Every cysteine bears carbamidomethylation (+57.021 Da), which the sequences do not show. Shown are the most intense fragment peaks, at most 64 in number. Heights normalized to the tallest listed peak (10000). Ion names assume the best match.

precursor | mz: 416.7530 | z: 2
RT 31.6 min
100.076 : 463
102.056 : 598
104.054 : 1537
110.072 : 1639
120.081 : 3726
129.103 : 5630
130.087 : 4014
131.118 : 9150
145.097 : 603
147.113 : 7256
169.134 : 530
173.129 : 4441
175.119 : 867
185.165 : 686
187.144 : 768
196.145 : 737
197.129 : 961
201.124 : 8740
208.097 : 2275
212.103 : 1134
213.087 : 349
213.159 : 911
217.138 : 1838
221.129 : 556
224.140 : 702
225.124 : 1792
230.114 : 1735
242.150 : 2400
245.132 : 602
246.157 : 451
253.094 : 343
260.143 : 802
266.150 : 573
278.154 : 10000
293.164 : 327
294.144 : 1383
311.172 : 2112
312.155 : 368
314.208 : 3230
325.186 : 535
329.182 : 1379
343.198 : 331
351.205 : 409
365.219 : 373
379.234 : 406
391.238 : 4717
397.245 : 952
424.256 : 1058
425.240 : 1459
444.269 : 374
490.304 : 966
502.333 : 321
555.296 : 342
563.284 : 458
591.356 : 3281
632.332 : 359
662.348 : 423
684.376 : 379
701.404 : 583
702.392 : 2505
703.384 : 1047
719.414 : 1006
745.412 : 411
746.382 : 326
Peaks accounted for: 147.11: y1 +K | 278.15: y2 +M | 391.24: y3 +I | 490.30: y4 +V | 591.36: y5 +T | 719.41: y6 +Q | 242.15: b2 +LQ | 343.20: b3 +T | 129.10: y1-H2O | 130.09: y1-NH3 | 260.14: y2-H2O | 701.40: y6-H2O | 702.39: y6-NH3 | 351.21: y6-H2O++ | 224.14: b2-H2O | 225.12: b2-NH3 | 325.19: b3-H2O | 424.26: b4-H2O | 425.24: b4-NH3 | 173.13: int(TV-CO) | 185.17: int(VI-CO) | 201.12: int(TV) | 212.10: int(QT-H2O) | 213.16: int(VI) | 217.14: int(IM-CO) | 230.11: int(QT) | 245.13: int(IM) | 311.17: int(QTV-H2O) | 314.21: int(TVI) | 329.18: int(QTV) | 104.05: Imm-M
Leading candidate: LQTVIMK
Match probability: 99%
Mods: none | Theoretical neutral mass: 831.4888 Da | Bond coverage: 6 of 6 | Protein: GumN family protein (HMPREF9195_02336, A0AA87TDW6) | Position in protein: 105-111 | Observed mass: 831.491 Da

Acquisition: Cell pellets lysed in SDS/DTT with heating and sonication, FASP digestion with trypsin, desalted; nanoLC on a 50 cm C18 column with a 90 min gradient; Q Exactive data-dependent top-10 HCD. The sample: material: cell pellet. Protease used: trypsin. Data acquired on Q Exactive.